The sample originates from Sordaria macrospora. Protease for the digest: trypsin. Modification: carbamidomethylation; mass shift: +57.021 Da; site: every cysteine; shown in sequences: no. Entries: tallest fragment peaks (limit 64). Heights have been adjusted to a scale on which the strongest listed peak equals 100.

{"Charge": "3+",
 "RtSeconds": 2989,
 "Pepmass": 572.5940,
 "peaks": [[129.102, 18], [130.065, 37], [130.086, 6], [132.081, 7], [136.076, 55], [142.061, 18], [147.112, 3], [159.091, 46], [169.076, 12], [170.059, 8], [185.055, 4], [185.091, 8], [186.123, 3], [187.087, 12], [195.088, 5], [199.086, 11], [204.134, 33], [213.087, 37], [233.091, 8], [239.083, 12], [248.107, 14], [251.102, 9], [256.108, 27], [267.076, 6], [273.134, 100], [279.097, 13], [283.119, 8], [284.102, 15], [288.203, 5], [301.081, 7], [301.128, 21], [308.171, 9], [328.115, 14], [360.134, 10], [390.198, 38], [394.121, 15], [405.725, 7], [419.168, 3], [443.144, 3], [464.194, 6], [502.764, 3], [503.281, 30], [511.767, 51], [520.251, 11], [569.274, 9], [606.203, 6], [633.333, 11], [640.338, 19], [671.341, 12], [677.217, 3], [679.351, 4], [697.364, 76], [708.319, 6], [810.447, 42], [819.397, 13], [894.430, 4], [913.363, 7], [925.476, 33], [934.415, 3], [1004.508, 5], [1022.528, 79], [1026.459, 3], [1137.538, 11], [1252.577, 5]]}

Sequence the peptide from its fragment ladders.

The precursor m/z of 572.5940 at charge 3+ translates to a neutral mass of 1714.760 Da.

y series, C-terminal end first, starting from the mass of water plus a proton (19.018):
y1 147.112: +128.094 = K
y2 204.134: +57.022 = G
y? 390.198: +186.064 = a gap (could be W, or A + D, or E + G, in either order)
y? 503.281: +113.083 = L/I
y? 640.338: +137.057 = H
y? 697.364: +57.026 = G
y? 810.447: +113.083 = L/I
y? 925.476: +115.029 = D
y? 1022.528: +97.052 = P
y? 1137.538: +115.010 = D
y? 1252.577: +115.039 = D
Delta (MH+ - last y): 463.19 = a gap of unknown composition

The b ions, taken from the N-terminus, build up from a proton (1.007):
b2 301.128: +300.121 = a gap (could be H + Y, or N + W, in either order)
b3 464.194: +163.066 = Y

Reading, N- to C-terminus: {300.121}YDDPDLGHL{186.064}GK (unresolved stretches are given as masses). Mass does not tell L from I, so L stands for either.

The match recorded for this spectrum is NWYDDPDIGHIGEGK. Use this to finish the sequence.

300.121 Da is NW, whose residues add up to 300.122.
186.064 Da is GE, whose residues add up to 186.064.
The whole peptide comes to 1714.759 Da, against 1714.760 measured.

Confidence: 98%
Assigned peaks:
129.10,y1-H2O
130.09,y1-NH3
136.08,imm Y
147.11,y1
159.09,imm W
185.09,int(DP-CO)
186.12,y2-H2O
187.09,y4-NH3++
195.09,int(GH)
204.13,y2
213.09,int(DP)
251.10,int(YD-CO)
273.13,a2
279.10,int(YD)
283.12,b2-H2O
284.10,b2-NH3
301.13,b2
308.17,int(IGH)
328.12,int(DDP)
390.20,y4
394.12,int(YDD)
405.73,y8++
464.19,b3
502.76,y10-H2O++
503.28,y5
511.77,y10++
520.25,int(PDIGH)
569.27,y11++
633.33,int(PDIGHI)
640.34,y6
677.22,b5-NH3
679.35,y7-H2O
697.36,y7
708.32,y13++
810.45,y8
925.48,y9
1004.51,y10-H2O
1022.53,y10
1137.54,y11
1252.58,y12